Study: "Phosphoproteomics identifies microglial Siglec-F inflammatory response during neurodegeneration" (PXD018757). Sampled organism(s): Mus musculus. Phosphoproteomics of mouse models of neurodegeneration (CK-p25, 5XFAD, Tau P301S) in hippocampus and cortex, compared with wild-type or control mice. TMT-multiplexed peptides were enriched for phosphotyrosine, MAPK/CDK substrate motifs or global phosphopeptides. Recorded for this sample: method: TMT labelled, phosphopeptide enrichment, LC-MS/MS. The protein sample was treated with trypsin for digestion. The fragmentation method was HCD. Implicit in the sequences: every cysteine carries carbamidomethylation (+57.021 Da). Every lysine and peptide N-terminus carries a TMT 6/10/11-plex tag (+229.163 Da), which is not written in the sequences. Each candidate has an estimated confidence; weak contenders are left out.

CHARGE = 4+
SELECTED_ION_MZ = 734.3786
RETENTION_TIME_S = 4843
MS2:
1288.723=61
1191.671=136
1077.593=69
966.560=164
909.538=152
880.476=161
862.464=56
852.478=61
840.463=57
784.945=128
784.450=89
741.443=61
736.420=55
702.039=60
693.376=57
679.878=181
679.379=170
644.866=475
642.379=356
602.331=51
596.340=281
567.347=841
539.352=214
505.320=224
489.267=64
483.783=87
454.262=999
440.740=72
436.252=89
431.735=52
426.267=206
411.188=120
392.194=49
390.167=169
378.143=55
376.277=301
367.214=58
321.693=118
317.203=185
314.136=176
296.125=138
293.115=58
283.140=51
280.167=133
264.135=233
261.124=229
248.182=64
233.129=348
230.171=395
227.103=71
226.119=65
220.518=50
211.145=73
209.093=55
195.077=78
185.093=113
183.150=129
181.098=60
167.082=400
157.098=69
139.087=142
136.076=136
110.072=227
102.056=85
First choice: SHIPSEPYEPIS(ph)PPQGPAVHEK
Confidence: 95%
PTMs: phosphorylation on S12
Molecular formula: C124[13C]8H203N30[15N]2O41P
Bond coverage: 13 of 21
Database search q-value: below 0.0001
Neutral mass: 2933.485 Da
Residues whose order the peaks leave open: P4-E6, Y8-S12, P14-Q15, P17-A18
Fragment ions: {"Imm-E": 102.056, "Imm-H": 110.072, "Imm-Y": 136.076, "internal-PS-CO": 157.098, "internal-PS-H2O": 167.082, "internal-IP-CO": 183.150, "internal-PS": 185.093, "internal-EP-H2O": 209.093, "internal-IP": 211.145, "internal-PQ": 226.119, "internal-EP": 227.103, "intact tag": 230.171, "internal-PY-CO": 233.129, "internal-PY": 261.124, "internal-PQG": 283.140, "internal-YE": 293.115, "internal-PSE-H2O": 296.125, "internal-PSE": 314.136, "b1": 317.203, "y3 2+": 321.693, "b5-H2O 2+": 367.214, "y1": 376.277, "internal-PIS(ph)": 378.143, "internal-EPY": 390.167, "internal-PSEP": 411.188, "a2": 426.267, "b6-H2O 2+": 431.735, "b2-H2O": 436.252, "b6 2+": 440.740, "b2": 454.262, "y7 2+": 483.783, "b7 2+": 489.267, "y2": 505.320, "a3": 539.352, "b3": 567.347, "y9 2+": 596.340, "y3": 642.379, "y10 2+": 644.866, "y11-H3PO4 2+": 679.379, "y11-H3PO4 2+ M+1": 679.878, "y4": 741.443, "y13-H3PO4 2+": 784.450, "y13-H3PO4 2+ M+1": 784.945, "a6": 852.478, "b6-H2O": 862.464, "b6": 880.476, "y6": 909.538, "y7": 966.560, "y8-NH3": 1077.593, "y9": 1191.671, "y10": 1288.723}